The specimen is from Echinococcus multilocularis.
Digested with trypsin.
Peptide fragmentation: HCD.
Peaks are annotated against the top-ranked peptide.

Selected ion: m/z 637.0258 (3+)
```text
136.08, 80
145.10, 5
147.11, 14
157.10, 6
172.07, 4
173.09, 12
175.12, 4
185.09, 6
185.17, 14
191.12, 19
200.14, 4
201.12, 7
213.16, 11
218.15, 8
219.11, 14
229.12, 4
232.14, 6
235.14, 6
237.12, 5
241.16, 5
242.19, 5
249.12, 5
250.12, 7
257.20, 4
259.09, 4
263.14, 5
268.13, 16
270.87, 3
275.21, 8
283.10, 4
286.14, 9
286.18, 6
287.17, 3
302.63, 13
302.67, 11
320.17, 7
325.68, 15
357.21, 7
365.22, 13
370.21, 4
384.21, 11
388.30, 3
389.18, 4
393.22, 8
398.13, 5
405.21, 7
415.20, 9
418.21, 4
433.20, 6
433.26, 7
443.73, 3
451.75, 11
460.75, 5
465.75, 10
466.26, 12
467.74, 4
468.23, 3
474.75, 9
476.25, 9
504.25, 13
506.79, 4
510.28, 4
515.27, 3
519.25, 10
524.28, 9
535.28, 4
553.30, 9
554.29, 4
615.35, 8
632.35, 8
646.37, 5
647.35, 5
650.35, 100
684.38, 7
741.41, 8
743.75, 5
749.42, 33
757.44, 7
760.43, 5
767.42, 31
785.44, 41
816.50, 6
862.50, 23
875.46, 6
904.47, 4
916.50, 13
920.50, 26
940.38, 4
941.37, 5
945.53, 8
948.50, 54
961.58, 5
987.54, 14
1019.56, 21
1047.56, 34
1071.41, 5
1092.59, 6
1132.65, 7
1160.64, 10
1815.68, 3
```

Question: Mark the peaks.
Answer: imm. Y (136.08); y1 (147.11); int(PS-CO) (157.10); int(PS) (185.09); int(VI-CO) (185.17); int(FA-CO) (191.12); y2-H2O (200.14); y2-NH3 (201.12); int(VI) (213.16); y2 (218.15); int(FA) (219.11); int(YV-CO) (235.14); int(TF) (249.12); int(YV) (263.14); int(PST-H2O) (268.13); int(PST) (286.14); b2 (320.17); y6++ (325.68); y3 (365.22); b7-H2O++ (384.21); b7++ (393.22); b3 (433.26); b8-H2O++ (465.75); b8++ (474.75); int(PSTFA) (504.25); b9++ (524.28); y5-H2O (535.28); y5 (553.30); y6 (650.35); b6 (684.38); y7 (749.42); a7 (757.44); b7-H2O (767.42); b7 (785.44); y8 (862.50); a8 (920.50); b8 (948.50); y9 (961.58); a9 (1019.56); b9 (1047.56); a10 (1132.65); b10 (1160.64)

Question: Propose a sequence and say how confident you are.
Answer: YRLPPGTYVIVPSTFAK
Estimated probability: 99%
Alternative assignments: none close

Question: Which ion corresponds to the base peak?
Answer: That's y6 at m/z 650.35, in other words the last 6 residues (PSTFAK), charge 1+.

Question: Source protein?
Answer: Calpain A (EmuJ_000911200, A0A068Y9K5), residues 540 to 556.